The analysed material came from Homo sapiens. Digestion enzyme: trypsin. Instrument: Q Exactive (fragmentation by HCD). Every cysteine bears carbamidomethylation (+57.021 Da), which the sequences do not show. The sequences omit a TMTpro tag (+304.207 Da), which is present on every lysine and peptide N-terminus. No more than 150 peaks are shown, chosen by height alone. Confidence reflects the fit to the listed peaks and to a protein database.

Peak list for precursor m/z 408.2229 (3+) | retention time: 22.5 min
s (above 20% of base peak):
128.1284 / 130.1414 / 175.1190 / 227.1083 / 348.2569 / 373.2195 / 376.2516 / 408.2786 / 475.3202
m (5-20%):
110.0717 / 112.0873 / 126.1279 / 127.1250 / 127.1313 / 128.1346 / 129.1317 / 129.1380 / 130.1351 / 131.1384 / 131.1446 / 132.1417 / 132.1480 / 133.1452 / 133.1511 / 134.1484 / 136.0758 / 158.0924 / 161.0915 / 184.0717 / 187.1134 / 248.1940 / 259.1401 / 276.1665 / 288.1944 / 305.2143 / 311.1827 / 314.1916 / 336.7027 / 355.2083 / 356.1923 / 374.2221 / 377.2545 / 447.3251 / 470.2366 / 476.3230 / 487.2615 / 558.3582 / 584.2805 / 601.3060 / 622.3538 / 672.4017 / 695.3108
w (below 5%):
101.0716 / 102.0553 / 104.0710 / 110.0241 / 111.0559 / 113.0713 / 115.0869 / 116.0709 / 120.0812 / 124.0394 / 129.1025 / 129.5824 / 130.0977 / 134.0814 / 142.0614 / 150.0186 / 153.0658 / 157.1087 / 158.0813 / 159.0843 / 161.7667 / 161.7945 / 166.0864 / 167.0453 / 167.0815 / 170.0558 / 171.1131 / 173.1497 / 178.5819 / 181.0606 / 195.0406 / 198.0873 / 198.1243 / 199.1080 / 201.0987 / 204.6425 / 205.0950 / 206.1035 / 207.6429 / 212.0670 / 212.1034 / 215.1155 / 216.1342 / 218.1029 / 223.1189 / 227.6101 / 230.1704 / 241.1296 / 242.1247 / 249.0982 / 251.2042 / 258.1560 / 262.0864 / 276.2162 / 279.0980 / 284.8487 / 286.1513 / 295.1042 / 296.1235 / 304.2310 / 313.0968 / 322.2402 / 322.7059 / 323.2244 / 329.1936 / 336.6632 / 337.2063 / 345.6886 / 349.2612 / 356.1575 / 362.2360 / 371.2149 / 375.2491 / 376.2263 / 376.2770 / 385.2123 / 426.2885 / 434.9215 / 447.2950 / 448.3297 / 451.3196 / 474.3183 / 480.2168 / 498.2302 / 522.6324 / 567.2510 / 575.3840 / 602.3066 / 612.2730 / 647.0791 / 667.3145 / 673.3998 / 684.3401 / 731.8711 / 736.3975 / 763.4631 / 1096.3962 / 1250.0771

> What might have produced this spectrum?
AVM[Oxidation]NNPTR
Chance of being right: 99%

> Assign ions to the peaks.
376.2516,b1
475.3202,b2
373.2195,y3
175.1190,y1
128.1284,reporter
130.1414,reporter
348.2569,a1
130.1351,reporter
305.2143,tag ion
131.1384,reporter
129.1317,reporter
134.1484,reporter
126.1279,reporter
132.1480,reporter
127.1250,reporter
601.3060,y5
129.1380,reporter
127.1313,reporter
131.1446,reporter
132.1417,reporter
447.3251,a2
356.1923,y3-NH3
128.1346,reporter
276.1665,y2
487.2615,y4
133.1511,reporter
133.1452,reporter
476.3230,b2 13C
377.2545,b1 13C
259.1401,y2-NH3
158.0924,y1-NH3
622.3538,b3
470.2366,y4-NH3
584.2805,y5-NH3
355.2083,y3-H2O
672.4017,b4-CH4SO
374.2221,y3 13C
187.1134,y3^2+
558.3582,b3-CH4SO
112.0873,imm(R-NH3)
199.1080,internal PT
171.1131,internal PT-CO
602.3066,y5 13C
262.0864,internal M[Oxidation]N
684.3401,y6-CH4SO
258.1560,y2-H2O
736.3975,b4
157.1087,y1-H2O
212.1034,internal NP
673.3998,b4-CH4SO 13C
349.2612,a1 13C
448.3297,a2 13C

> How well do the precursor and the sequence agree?
Using the theoretical m/z of 408.2226, one obtains an error of +0.7 ppm.

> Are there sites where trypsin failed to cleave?
No site was missed.

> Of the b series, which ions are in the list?
b1, b2, b3 and b4.